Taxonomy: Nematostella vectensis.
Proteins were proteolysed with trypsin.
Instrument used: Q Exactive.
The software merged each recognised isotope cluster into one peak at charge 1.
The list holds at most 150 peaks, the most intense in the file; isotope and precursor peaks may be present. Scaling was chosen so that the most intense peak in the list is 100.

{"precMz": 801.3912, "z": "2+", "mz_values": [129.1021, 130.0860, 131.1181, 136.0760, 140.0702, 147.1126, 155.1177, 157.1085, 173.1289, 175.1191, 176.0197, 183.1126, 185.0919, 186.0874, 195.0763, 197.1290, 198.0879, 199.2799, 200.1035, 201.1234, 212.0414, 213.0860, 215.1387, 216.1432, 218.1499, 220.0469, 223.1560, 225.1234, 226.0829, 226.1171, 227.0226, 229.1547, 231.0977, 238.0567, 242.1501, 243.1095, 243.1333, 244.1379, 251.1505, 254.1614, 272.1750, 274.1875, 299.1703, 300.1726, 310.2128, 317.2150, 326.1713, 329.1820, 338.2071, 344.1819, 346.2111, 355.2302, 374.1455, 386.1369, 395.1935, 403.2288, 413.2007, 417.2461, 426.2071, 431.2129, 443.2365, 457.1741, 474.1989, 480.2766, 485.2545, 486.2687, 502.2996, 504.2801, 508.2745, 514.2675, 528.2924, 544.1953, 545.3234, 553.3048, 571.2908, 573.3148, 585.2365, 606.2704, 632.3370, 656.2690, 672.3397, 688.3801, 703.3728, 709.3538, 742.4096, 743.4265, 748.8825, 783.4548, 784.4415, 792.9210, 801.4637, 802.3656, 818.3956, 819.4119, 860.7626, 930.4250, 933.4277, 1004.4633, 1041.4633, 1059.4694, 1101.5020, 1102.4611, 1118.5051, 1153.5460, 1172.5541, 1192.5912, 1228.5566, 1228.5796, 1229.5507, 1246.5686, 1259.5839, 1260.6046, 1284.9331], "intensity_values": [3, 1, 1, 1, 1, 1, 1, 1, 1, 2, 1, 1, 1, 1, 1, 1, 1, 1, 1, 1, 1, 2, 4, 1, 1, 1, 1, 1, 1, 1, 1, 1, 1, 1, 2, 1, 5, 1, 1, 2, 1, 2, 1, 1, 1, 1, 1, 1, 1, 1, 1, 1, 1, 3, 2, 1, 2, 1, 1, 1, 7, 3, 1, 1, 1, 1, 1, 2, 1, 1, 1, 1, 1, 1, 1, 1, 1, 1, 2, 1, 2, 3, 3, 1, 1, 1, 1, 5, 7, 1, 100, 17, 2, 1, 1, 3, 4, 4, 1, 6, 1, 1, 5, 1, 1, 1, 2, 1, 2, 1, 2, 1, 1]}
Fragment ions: 157.1085 [y1-H2O], 175.1191 [y1], 200.1035 [internal AGA], 215.1387 [a2], 216.1432 [a2 isotope], 225.1234 [b2-H2O], 243.1333 [b2], 244.1379 [b2 isotope], 274.1875 [y2], 338.2071 [b3-H2O], 403.2288 [y3], 486.2687 [y4-H2O], 504.2801 [y4], 632.3370 [y6], 703.3728 [y7], 818.3956 [y8], 933.4277 [y9], 1004.4633 [y10], 1118.5051 [y11], 1228.5566 [y12-H2O], 1229.5507 [y12-NH3], 1246.5686 [y12]
Peptide call: ELIQNADDAGATEVR, 99%
Modifications: none
Bonds covered: 12 of 14
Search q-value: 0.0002
Order not fixed by the main ion series: E1-L2, G10-A11